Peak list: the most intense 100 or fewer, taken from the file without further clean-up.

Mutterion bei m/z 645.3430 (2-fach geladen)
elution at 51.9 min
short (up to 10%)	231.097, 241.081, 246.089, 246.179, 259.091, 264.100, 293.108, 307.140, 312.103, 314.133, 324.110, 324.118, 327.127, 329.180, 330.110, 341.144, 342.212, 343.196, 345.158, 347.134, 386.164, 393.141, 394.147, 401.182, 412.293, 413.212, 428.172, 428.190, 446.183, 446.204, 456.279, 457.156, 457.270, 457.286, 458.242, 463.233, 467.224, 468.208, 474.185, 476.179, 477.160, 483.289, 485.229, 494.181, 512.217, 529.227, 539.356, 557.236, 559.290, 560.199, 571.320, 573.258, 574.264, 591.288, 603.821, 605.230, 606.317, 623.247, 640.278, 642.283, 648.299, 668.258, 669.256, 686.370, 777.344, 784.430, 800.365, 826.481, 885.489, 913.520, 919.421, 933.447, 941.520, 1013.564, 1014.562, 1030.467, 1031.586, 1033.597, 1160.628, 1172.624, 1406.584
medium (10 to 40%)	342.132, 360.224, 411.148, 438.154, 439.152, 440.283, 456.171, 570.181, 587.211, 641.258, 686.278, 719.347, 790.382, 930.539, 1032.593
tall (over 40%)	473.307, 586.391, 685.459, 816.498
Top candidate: EETNMVIINVK, 99%
Mods: none
Elemental formula: C55H96N14O19S
Precursor error: +1.4 ppm
Intensity explained: 60%
Backbone bonds with an ion: 9 of 10
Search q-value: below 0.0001
Order not fixed by the main ion series: V10-K11
Fragment ions: 231.10: a2, 241.08: b2-H2O, 246.09: internal NM, 246.18: y2, 259.09: b2, 342.13: b3-H2O, 342.21: y3-H2O, 343.20: y3-NH3, 345.16: internal NMV, 347.13: internal TNM, 360.22: y3, 440.28: internal VIIN, 446.18: a4, 446.20: internal TNMV, 456.17: b4-H2O, 456.28: y4-NH3, 457.16: b4-NH3, 457.29: internal MVII, 458.24: internal NMVI, 473.31: y4, 474.19: b4, 476.18: internal ETNM, 586.39: y5, 587.21: b5-H2O, 685.46: y6, 686.28: b6-H2O, 816.50: y7, 913.52: y8-NH3, 930.54: y8, 1031.59: y9, 1032.59: y9+i, 1033.60: y9+2i, 1160.63: y10

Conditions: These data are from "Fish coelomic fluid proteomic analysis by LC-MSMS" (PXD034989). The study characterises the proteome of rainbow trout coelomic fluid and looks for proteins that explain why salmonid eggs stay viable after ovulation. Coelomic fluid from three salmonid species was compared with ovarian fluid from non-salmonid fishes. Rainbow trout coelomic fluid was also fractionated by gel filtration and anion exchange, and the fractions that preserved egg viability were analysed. The protein sample was treated with trypsin for digestion. These spectra were measured on timsTOF Pro.